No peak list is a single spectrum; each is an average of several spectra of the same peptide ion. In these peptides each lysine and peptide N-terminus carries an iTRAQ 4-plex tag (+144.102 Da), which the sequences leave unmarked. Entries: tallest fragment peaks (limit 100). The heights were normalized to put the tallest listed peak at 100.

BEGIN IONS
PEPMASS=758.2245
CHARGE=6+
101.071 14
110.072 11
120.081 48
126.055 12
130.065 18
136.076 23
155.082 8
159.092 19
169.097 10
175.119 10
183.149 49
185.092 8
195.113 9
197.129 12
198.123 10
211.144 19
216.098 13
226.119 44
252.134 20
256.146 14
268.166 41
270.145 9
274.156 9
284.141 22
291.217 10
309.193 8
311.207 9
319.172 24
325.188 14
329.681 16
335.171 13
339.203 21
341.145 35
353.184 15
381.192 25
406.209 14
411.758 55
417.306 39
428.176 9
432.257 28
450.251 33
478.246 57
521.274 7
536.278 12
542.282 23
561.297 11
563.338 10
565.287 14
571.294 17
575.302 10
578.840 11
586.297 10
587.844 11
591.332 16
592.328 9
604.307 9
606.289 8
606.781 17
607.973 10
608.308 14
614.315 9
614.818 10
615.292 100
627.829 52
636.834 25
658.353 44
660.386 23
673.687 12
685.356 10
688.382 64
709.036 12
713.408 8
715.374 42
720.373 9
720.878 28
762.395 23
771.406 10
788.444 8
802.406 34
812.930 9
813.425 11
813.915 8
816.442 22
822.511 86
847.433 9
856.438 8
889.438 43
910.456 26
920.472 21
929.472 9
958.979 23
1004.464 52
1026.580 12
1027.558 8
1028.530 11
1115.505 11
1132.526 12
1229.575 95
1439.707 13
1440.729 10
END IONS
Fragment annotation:
175.119 → y1
319.172 → y3
432.257 → y4
561.297 → y5
658.353 → y6
329.681 → y6++
715.374 → y7
802.406 → y8
889.438 → y9
1004.464 → y10
1132.526 → y11
1229.575 → y12
615.292 → y12++
1439.707 → y14
910.456 → y17++
958.979 → y18++
417.306 → b1
636.834 → b10++
685.356 → b11++
720.878 → b12++
771.406 → b13++
929.472 → b16++
1115.505 → y11-NH3
606.289 → y12-H2O++
606.781 → y12-NH3++
822.511 → b6-H3PO4
411.758 → b6-H3PO4++
587.844 → b10-H3PO4++
627.829 → b10-H2O++
762.395 → b13-H2O++
856.438 → b15-H2O++
155.082 → int(PG)
169.097 → int(PA)
183.149 → int(PL-CO)
195.113 → int(PP)
198.123 → int(PQ-CO)
211.144 → int(PL)
216.098 → int(SQ)
226.119 → int(PQ)
252.134 → int(PPG)
256.146 → int(PW-CO)
268.166 → int(PLG)
270.145 → int(TPA)
284.141 → int(PW)
339.203 → int(IPQ)
341.145 → int(PQD)
353.184 → int(PPGT)
381.192 → int(PPW)
428.176 → int(PQDS)
478.246 → int(PPPW)
521.274 → int(PPGTPA)
575.302 → int(PPPWP)
591.332 → int(PPWPI)
688.382 → int(PPPWPI)
101.071 → imm Q
120.081 → imm F
159.092 → imm W
592.328 → int(PPWPI) isotope
1440.729 → y14 isotope
Likeliest peptide: KPPGAT(ph)PPGTPATTSQLTAFPLGAPPPWPIPQDSSGPELGSR, very strong, 98%
Modifications: phosphorylation on T6; Chemical formula: C197[13C]6H316N51[15N]2O63P; Monoisotopic mass: 4543.3032 Da; Share of listed intensity explained: 75%; Backbone bonds with an ion: 20 of 41; Source protein: Golgi reassembly-stacking protein 1 (Gorasp1, Q91X51); Organism: Mus musculus; Order not shown by the fragments: P2-T10, T14-Q16, L17-A24, P26-W28, P29-I30, G40-S41

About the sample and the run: This sample is of Mus musculus origin. The experiment used HCD for fragmentation.